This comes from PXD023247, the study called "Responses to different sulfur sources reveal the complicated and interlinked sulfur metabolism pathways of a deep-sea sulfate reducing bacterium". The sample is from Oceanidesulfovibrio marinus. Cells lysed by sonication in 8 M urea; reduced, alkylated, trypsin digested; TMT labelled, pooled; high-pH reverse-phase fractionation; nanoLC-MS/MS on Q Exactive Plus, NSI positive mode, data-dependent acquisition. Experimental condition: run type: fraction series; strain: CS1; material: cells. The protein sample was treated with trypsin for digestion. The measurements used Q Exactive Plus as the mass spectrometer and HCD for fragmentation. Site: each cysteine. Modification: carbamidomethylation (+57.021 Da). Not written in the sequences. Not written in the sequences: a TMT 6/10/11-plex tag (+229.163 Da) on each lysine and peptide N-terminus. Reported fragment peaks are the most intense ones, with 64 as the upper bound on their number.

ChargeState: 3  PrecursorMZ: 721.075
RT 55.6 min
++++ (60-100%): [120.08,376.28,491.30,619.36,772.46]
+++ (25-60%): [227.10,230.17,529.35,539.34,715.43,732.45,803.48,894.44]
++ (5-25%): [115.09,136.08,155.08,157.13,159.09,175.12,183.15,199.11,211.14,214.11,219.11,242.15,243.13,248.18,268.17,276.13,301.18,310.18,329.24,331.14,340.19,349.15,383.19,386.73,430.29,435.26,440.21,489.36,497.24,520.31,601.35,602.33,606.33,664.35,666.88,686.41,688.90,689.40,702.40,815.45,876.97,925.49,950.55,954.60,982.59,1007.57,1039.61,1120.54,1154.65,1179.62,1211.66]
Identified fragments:
y1 +K: 376.28
y2 +D: 491.30
y3 +Q: 619.36
y3(2+): 310.18
y4 +I: 732.45
y5 +A: 803.48
y6 +F: 950.55
y7 +G: 1007.57
y9 +GN[Deamidated]: 1179.62
b1 +V: 329.24
b2 +T: 430.29
b3 +V: 529.35
b4 +W: 715.43
b5 +G: 772.46
b7 +PL: 982.59
b8 +G: 1039.61
b9 +N[Deamidated]: 1154.65
b10 +G: 1211.66
y3-H2O: 601.35
y3-NH3: 602.33
y3-H2O(2+): 301.18
a7: 954.60
internal GP: 155.08
internal PL-CO: 183.15
internal PL: 211.14
internal FA: 219.11
internal IQ: 242.15
internal GPL: 268.17
internal GFA: 276.13
internal PLGN[Deamidated]: 383.19
internal PLGN[Deamidated]G: 440.21
immonium F: 120.08
immonium W: 159.09
tag ion: 230.17
Match: VTVWGPLGN[Deamidated]GFAIQDK
Confidence: near certain, 99%
Mods: deamidation on N9 | Chemical formula: C95[13C]8H159N21[15N]2O27 | Explained intensity: 70% | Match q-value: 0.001 | From protein: Dihydroorotate dehydrogenase electron transfer subunit (DQK91_20005, A0A6P1ZAX2) | Species: Oceanidesulfovibrio marinus | Residues the ladder does not order: P6-L7